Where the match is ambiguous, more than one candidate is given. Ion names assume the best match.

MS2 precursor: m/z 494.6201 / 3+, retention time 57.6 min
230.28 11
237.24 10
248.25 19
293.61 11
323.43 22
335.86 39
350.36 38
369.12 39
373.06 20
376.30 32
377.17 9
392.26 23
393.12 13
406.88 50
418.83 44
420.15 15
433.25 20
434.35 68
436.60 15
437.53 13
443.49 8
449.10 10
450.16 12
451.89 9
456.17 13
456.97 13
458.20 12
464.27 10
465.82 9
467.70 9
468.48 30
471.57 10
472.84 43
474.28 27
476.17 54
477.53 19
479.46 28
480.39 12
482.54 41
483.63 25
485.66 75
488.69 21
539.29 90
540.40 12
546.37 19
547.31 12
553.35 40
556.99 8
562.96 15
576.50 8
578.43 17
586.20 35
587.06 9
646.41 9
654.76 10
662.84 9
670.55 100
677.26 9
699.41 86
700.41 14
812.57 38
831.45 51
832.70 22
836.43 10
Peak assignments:
ion	m/z
y(3) +GHR	369.12
y(5) +GI	539.29
y(6) +M	670.55
y(6)++	335.86
y(7)++ +I	392.26
y(8)++ +L	449.10
b(4)	699.41
b(4)++	350.36
b(5) +I	812.57
b(5)++	406.88
b(3) or b(9)++	586.20
y(5) isotope	540.40
b(4) isotope	700.41
Proposed sequence: (tmt)-EGK(ac)LIMGIGHR
How sure: 99%
Elemental formula: C62[13C]4H113N18[15N]O17S
Intensity explained: 35%
Protein: ATP-citrate synthase (ACLY, P53396)
Measured neutral mass: 1480.838 Da

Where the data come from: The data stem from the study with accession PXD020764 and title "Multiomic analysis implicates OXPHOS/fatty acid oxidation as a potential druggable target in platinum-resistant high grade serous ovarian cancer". This sample is of Homo sapiens origin. Digestion enzyme: trypsin. These are CID spectra acquired on Orbitrap Fusion. Low-resolution MS/MS; allow 0.5 m/z on fragment masses.